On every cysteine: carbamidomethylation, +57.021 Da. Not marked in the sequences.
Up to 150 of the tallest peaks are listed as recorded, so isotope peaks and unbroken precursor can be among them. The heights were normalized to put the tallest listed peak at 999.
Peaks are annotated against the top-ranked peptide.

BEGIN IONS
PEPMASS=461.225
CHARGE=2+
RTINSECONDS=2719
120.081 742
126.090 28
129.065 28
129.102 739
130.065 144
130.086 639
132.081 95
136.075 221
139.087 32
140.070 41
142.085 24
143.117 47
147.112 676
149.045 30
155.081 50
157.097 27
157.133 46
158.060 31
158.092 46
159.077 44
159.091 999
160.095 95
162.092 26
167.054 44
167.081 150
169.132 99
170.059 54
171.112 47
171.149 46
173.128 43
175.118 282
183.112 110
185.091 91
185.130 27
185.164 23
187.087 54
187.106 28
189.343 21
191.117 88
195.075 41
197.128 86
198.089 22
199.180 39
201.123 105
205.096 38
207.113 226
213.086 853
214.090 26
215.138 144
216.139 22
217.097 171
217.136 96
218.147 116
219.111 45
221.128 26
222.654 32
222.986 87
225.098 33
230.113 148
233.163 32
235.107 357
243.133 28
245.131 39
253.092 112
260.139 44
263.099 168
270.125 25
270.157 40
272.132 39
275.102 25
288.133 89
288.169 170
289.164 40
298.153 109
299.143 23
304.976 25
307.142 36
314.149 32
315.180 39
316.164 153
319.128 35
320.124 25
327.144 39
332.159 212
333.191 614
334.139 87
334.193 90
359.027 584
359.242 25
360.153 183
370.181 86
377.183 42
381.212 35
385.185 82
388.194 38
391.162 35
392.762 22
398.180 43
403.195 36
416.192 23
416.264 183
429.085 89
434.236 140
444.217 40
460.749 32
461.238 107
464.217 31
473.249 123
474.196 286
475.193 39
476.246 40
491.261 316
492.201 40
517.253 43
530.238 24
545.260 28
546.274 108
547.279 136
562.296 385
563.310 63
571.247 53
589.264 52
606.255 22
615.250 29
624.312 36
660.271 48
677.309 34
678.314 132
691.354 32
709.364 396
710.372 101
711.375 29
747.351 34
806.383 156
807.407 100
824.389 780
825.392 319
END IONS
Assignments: 147.11 y1+, 333.19 y2+, 434.24 y3+, 491.26 y4+, 562.30 y5+, 709.36 y6+, 824.39 y7+, 213.09 b2+, 360.15 b3+, 589.26 b6+, 129.10 y1-H2O+, 130.09 y1-NH3+, 315.18 y2-H2O+, 316.16 y2-NH3+, 473.25 y4-H2O+, 691.35 y6-H2O+, 806.38 y7-H2O+, 195.08 b2-H2O+, 571.25 b6-H2O+, 185.09 a2+, 332.16 a3+, 129.07 internal-AG, 159.08 internal-GT, 191.12 internal-FA-CO, 219.11 internal-FA, 230.11 internal-AGT, 235.11 internal-N(deam)F-CO, 260.14 internal-TW-CO, 263.10 internal-N(deam)F, 270.13 internal-TW-H2O, 288.13 internal-TW, 334.14 internal-N(deam)FA, 377.18 internal-FAGT, 391.16 internal-N(deam)FAG, 416.19 internal-AGTW, 120.08 imm. F, 159.09 imm. W, 160.10 imm. W isotope, 214.09 b2+ isotope, 334.19 y2+ isotope, 710.37 y6+ isotope, 711.38 y6+ 2nd isotope, 825.39 y7+ isotope
Possible sequences:
* PN(deam)FAGTWK, 99%
Chemical formula: C44H60N10O12 | Monoisotopic mass: 920.4392 Da | Bond coverage: 7 of 7 | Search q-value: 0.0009 | Protein match: Cellular retinoic acid-binding protein 1 (Crabp1, P62965) | Species: Mus musculus | Order not fixed by the main ion series: none

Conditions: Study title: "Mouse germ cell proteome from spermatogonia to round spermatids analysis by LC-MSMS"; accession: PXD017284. Biological source: Mus musculus. Sample details: material: male germ cells; fraction: fraction 3. Proteolytic enzyme: trypsin. Spectra were recorded on Q Exactive HF using HCD fragmentation.